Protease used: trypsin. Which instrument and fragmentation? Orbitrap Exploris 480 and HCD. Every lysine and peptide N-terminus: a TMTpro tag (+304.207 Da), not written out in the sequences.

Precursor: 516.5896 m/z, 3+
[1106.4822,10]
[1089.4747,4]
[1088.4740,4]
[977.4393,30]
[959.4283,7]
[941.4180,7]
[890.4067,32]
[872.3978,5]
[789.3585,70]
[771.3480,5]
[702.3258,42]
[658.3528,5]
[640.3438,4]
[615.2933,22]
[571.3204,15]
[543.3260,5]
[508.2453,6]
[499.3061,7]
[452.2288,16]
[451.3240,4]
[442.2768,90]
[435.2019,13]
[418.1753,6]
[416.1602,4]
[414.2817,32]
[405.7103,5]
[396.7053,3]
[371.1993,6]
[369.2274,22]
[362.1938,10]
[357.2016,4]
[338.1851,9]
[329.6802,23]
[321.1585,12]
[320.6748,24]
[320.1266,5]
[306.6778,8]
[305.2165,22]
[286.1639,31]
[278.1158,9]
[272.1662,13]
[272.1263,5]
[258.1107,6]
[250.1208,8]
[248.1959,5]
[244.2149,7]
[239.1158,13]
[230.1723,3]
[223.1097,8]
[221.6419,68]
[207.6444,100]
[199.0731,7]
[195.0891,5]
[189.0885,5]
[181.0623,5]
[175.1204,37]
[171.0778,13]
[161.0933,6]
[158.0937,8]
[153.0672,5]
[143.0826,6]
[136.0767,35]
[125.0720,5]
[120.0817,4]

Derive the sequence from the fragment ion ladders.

Precursor m/z 516.5896, charge 3+, neutral mass 1546.747 Da.

With water plus a proton (19.018) as the starting point, the y ladder from the C-terminus reads:
y1 175.1204: +156.1026 = R
y2 338.1851: +163.0647 = Y
y3 452.2288: +114.0437 = N
y4 615.2933: +163.0645 = Y
y5 702.3258: +87.0325 = S
y6 789.3585: +87.0327 = S
y7 890.4067: +101.0482 = T
y8 977.4393: +87.0326 = S
y9 1106.4822: +129.0429 = E
The gap from the last y ion to the whole peptide (MH+) is 441.27, which corresponds to H with the terminal +304.21

With a proton (1.007) as the starting point, the b ladder from the N-terminus reads:
b1 442.2768: +441.2695 = H with the terminal +304.21
b2 571.3204: +129.0436 = E
b3 658.3528: +87.0324 = S

Peptide matched to the spectrum: HESTSSYNYR, computed mass 1546.734 Da.

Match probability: 99%
Interpreted peaks:
136.0767: immonium Y
158.0937: y1-NH3
161.0933: int(ST-CO)
171.0778: int(ST-H2O)
175.1204: y1
189.0885: int(ST)
221.6419: b1^2
250.1208: int(YN-CO)
278.1158: int(YN)
286.1639: b2^2
305.2165: cleaved tag
320.6748: b3-H2O^2
321.1585: y2-NH3
329.6802: b3^2
338.1851: y2
371.1993: b4-H2O^2
414.2817: a1
435.2019: y3-NH3
442.2768: b1
452.2288: y3
543.3260: a2
571.3204: b2
615.2933: y4
640.3438: b3-H2O
658.3528: b3
702.3258: y5
771.3480: y6-H2O
789.3585: y6
872.3978: y7-H2O
890.4067: y7
959.4283: y8-H2O
977.4393: y8
1088.4740: y9-H2O
1089.4747: y9-H2O 13C
1106.4822: y9